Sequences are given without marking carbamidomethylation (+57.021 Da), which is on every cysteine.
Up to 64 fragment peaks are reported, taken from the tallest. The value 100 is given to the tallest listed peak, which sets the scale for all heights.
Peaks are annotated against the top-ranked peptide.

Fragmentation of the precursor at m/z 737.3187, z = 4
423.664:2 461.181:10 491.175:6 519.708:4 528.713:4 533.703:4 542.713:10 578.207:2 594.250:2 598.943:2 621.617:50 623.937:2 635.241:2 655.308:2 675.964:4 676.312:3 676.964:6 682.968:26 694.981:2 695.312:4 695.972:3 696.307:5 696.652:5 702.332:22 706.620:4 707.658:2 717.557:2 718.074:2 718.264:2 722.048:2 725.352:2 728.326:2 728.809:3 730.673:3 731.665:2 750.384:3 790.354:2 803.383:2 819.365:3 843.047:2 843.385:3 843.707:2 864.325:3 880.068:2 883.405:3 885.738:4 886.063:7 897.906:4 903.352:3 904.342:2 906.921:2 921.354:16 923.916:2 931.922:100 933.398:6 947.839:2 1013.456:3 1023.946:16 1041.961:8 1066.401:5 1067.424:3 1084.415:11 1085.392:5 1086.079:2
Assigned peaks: 491.175 b4; 578.207 b5; 621.617 y16^3; 675.964 y17^3; 694.981 y18^3; 695.312 y18^3 isotope; 718.264 b7-H2O; 790.354 y21^3; 803.383 y14^2; 819.365 y22^3; 843.047 y23^3; 843.385 y23^3 isotope; 864.325 b8; 883.405 y15^2; 885.738 y24^3; 903.352 b9-H2O; 904.342 b9-NH3; 921.354 b9; 931.922 y16^2; 1013.456 y17^2; 1041.961 y18^2; 1066.401 b10-H2O; 1084.415 b10
Best hit: MCQASGTQGYPCEGTGEEVKPCSEKR
Match confidence: 90%
Molecular formula: C117H188N36O45S4 | Matched intensity: 56% | Precursor neutral mass: 2945.246 Da | Order taken from the database: M1-C2, G6-Q8, E13-R26

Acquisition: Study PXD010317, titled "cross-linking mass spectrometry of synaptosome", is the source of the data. Species of origin: Mus musculus. The sample: run type: fraction series; strain: C57BL/6; material: hippocampus; extract: synaptosome fraction; treatment: DSSO cross-linking; fraction: SCX fraction 17. The protease here was trypsin. The fragmentation method was CID, and the measurements were made on LTQ Orbitrap Elite.